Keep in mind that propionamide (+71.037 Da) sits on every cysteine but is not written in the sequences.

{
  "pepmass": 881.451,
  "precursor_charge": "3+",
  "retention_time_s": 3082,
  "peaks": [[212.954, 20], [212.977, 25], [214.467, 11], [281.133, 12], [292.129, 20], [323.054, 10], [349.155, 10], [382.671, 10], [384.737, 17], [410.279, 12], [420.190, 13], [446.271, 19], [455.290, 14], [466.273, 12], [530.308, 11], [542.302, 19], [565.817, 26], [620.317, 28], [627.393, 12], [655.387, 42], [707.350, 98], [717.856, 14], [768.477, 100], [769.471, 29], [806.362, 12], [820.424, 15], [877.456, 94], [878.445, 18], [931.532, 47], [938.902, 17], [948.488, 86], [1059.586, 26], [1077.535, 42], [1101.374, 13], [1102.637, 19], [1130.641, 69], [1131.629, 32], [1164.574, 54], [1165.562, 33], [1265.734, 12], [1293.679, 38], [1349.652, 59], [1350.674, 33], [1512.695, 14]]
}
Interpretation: RQTGVLLYQAYGQSEAGISCGTLR
Estimated confidence: near certain, 99%
PTMs: only the fixed ones | Elemental formula: C113H184N34O37S | Calculated mass: 2641.3282 Da | Intensity explained: 74% | Bonds covered: 15 of 23 | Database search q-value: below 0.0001 | Protein match: medium-chain acyl-CoA ligase (ACSM1, F1MPP7) | Taxon: Bos taurus | Precursor neutral mass: 2641.331 Da | Order not fixed by the main ion series: R1-V5, G12-Q13, G21-R24
Annotated peaks: int(YQ) (292.129); b7++ (384.737); int(QAYG) (420.190); y4 (446.271); b8++ (466.273); b9++ (530.308); b5 (542.302); b10++ (565.817); y5 (620.317); a6 (627.393); b6 (655.387); y6 (707.350); b7 (768.477); y7 (820.424); y8 (877.456); b8 (931.532); y9 (948.488); b9 (1059.586); y10 (1077.535); a10 (1102.637); b10 (1130.641); y11 (1164.574); b11 (1293.679); y13 (1349.652); y14 (1512.695)

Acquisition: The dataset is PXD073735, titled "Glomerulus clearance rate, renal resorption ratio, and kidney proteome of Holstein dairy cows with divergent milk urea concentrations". Organism(s): Bos taurus. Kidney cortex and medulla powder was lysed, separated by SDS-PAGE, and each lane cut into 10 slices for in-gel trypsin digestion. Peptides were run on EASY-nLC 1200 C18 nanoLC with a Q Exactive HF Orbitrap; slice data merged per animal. Experimental condition: strain: German Holstein; material: kidney cortex and medulla; medium: total mixed ration, 15% crude protein. Enzyme used for proteolysis: trypsin. Instrument = Q Exactive HF.